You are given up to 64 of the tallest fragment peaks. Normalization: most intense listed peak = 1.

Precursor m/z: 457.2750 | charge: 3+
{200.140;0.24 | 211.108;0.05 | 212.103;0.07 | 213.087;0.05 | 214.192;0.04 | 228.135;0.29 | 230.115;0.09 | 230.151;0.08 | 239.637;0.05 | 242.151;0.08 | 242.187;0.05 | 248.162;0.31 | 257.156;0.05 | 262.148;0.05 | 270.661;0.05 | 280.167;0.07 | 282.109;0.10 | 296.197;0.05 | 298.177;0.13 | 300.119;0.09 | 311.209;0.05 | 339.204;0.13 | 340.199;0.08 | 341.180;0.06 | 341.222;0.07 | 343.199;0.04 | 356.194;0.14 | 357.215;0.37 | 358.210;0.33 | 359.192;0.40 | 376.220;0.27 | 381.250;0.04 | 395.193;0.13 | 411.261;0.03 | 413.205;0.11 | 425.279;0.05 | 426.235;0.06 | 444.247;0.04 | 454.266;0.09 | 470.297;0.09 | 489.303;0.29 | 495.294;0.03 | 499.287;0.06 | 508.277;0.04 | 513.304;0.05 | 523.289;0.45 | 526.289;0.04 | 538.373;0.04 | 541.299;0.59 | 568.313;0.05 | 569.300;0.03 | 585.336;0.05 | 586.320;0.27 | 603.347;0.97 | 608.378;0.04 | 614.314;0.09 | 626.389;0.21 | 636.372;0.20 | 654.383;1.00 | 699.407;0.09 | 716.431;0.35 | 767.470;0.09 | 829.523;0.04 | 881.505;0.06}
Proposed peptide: KLDPSLLNIQTK, 0.99
Elemental formula: C61H108N16O19
Precursor error: +4.0 ppm
From protein: Arylphorin (LOC113516268, Q24995)
Ions assigned: y2 at 248.162, y3 at 376.220, y4 at 489.303, y5 at 603.347, y6 at 716.431, y7 at 829.523, b2 at 242.187, b3 at 357.215, b4 at 454.266, b5 at 541.299, b6 at 654.383, b7 at 767.470, b8 at 881.505, y2-H2O at 230.151, y3-H2O at 358.210, y3-NH3 at 359.192, y5-H2O at 585.336, y5-NH3 at 586.320, y6-NH3 at 699.407, b3-H2O at 339.204, b5-H2O at 523.289, b5-H2O 2+ at 262.148, b6-H2O at 636.372, a2 at 214.192, a5 at 513.304, a6 at 626.389, internal LN-CO at 200.140, internal QT-H2O at 212.103, internal DP at 213.087, internal LN at 228.135, internal QT at 230.115, internal IQ at 242.151, internal PSL-H2O at 280.167, internal DPS-H2O at 282.109, internal PSL at 298.177, internal DPS at 300.119, internal IQT at 343.199, internal NIQ at 356.194, internal PSLL at 411.261, internal LDPS at 413.205

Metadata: Sample organism: Galleria mellonella. Sample details: material: saliva; time: larva; medium: beeswax. Proteolysis: trypsin. Instrument = Q Exactive HF.